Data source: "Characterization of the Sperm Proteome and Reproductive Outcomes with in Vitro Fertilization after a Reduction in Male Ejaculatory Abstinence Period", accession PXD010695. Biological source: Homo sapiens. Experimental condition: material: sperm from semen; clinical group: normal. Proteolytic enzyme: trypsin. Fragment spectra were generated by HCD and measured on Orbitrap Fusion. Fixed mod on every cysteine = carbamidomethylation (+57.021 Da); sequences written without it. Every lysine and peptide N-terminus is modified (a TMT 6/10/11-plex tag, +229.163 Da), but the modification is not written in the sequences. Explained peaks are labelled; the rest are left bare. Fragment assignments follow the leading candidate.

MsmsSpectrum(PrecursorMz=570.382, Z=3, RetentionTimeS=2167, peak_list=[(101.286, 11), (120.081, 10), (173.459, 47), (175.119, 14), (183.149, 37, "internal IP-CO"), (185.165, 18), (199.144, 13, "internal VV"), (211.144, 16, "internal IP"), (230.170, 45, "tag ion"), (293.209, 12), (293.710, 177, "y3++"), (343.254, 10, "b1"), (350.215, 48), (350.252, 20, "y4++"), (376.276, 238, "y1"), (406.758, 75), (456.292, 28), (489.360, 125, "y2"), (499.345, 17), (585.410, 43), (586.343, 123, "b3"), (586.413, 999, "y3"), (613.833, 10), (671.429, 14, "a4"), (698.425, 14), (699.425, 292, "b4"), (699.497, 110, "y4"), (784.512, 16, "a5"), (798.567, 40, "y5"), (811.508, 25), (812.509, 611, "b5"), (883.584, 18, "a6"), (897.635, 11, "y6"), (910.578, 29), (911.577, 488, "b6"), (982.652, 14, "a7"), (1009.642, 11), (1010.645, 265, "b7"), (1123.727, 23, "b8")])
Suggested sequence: LNELLVVIPLK
P(correct): 99%
Other possibilities: none found
PTMs: only the fixed ones | Molecular formula: C76[13C]8H147N15[15N]2O19 | Theoretical neutral mass: 1708.1268 Da | Share of listed intensity explained: 90% | Backbone bonds with an ion: 9 of 10 | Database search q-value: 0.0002 | Protein: Cilia- and flagella-associated protein 44 (CFAP44, Q96MT7) | Neutral mass: 1708.124 Da | Stretches of unproven order: N2-E3